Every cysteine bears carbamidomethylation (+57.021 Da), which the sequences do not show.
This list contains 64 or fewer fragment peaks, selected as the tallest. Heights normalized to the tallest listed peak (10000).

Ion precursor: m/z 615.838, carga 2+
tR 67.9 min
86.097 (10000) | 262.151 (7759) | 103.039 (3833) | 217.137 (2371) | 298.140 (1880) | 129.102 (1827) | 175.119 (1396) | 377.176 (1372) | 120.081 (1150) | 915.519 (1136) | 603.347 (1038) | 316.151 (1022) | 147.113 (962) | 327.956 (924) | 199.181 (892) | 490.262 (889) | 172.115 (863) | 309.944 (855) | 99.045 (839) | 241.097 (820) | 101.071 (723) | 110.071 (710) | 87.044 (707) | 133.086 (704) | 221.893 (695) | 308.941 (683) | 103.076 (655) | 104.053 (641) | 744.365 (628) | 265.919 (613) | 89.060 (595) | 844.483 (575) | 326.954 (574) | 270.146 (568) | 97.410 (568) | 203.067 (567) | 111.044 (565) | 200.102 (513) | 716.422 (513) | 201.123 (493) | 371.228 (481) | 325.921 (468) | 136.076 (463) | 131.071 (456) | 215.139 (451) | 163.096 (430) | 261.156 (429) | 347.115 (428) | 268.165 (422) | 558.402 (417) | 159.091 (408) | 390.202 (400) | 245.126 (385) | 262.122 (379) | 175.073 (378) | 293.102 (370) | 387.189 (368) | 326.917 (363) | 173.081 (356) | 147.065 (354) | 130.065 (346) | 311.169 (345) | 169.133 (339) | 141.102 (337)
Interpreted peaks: 86.10 imm L/I | 262.15 y2 | 298.14 b3-18 | 175.12 y1 | 377.18 y3 | 915.52 y8 | 603.35 y5 | 316.15 b3 | 490.26 y4 | 101.07 imm Q | 844.48 y7 | 203.07 b2 | 200.10 internal AQ | 716.42 y6 | 201.12 internal SI | 245.13 y2-17 | 175.07 a2 | 387.19 b4
Possible peptides:
1. DSIAQILIN(deam)SR (prob. 0.99)
Modified residues: deamidation on N9
Theoretical neutral mass: 1229.6616 Da
Cleavages seen: 9 of 10
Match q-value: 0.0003
Observed mass: 1229.661 Da
Order not fixed by the main ion series: D1-S2

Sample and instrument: The enzyme used for digestion was trypsin. Spectra from Q Exactive, fragmentation method HCD.